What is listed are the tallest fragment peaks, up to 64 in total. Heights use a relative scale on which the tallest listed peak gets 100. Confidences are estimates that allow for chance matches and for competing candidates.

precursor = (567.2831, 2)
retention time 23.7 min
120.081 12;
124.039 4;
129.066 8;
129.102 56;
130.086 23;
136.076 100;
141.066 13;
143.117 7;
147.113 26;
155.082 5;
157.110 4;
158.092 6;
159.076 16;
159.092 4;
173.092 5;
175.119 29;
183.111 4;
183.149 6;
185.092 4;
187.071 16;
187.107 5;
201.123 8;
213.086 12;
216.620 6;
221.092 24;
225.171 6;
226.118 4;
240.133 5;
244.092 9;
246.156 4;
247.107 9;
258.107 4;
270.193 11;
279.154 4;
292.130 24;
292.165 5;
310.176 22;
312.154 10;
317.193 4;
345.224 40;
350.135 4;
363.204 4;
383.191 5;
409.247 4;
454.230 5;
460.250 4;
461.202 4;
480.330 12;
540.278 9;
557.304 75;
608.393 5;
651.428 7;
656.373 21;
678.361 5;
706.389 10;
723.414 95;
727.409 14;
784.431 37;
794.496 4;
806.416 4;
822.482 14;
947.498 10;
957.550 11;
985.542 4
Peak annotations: GA internal at 129.066 | imm Y at 136.076 | y1-H2O at 157.110 | y1-NH3 at 158.092 | a2 at 159.076 | y1 at 175.119 | PD-CO internal at 185.092 | b2 at 187.071 | PD internal at 213.086 | YG internal at 221.092 | y2 at 246.156 | y5++ at 279.154 | YGA internal at 292.130 | VPD internal at 312.154 | y3 at 345.224 | b3 at 350.135 | AVPD internal at 383.191 | y4 at 460.250 | y5-NH3 at 540.278 | y5 at 557.304 | y6 at 656.373 | y7 at 727.409 | y8 at 784.431 | y9 at 947.498
Candidates, best first: {"GEYGAVPDVAR": "confident"}
PTMs: none
Calculated monoisotopic mass: 1132.5513 Da
Precursor error: +0.3 ppm
Matched intensity: 52%
Backbone bonds with an ion: 9 of 10
Measured neutral mass: 1132.552 Da
Termini: one end was not made by the enzyme
Order not shown by the fragments: G1-E2

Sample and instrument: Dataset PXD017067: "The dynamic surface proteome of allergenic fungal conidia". Sample details: organism: Alternaria alternata; material: resting conidia. Enzyme used for proteolysis: trypsin. Spectra were acquired on Q Exactive.